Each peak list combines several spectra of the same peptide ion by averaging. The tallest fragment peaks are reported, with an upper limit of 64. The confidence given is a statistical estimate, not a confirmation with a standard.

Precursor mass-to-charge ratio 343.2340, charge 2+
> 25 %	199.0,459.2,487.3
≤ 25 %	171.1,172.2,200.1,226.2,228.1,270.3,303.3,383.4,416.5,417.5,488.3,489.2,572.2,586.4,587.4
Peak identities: y5 = 487.3; b2 = 199.0; a2 = 171.1; y5 isotope = 488.3; y6 = 586.4; y4 = 416.5; y3 = 303.3; b3 = 270.3; y6 isotope = 587.4; y4 isotope = 417.5; b4 = 383.4
Peptide call: VVALGVK (confident, 98%)
Chemical formula: C32H60N8O8; Source protein: Multiphosphoryl transfer protein (fruB, P69811); Protein positions: 337-343; Protein's organism: Escherichia coli; Residues the ladder does not order: G5-K7

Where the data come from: The sample comes from Escherichia coli. Fragmented by CID. Fragment m/z values are accurate only to about 0.5.